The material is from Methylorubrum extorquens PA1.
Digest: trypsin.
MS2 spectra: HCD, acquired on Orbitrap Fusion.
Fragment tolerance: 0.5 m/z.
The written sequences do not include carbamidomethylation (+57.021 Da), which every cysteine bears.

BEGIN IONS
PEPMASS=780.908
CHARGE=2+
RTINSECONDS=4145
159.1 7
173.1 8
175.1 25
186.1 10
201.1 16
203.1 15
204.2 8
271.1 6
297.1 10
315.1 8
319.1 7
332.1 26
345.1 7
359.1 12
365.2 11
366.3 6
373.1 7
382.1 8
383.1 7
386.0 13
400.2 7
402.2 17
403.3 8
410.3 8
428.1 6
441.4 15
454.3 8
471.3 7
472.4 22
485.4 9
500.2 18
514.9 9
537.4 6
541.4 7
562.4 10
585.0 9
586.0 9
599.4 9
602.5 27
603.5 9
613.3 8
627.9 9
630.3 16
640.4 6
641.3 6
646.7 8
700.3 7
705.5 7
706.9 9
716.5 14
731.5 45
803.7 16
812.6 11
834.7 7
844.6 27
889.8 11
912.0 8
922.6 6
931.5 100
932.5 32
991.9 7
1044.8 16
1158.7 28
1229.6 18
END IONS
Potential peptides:
1. MAEANISIESIVQR (high, 99%)
Matched intensity: 53%; Cleavages seen: 9 of 13; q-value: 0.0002
Peak labels:
mz,ion
402.2,y3+
602.5,y5+
731.5,y6+
844.6,y7+
931.5,y8+
1044.8,y9+
1158.7,y10+
1229.6,y11+
203.1,b2+
332.1,b3+
630.3,b6+
186.1,b2-NH3+
315.1,b3-NH3+
500.2,b5-NH3+
613.3,b6-NH3+
700.3,b7-NH3+
175.1,y1+ or a2+
603.5,y5+ M+1
932.5,y8+ M+1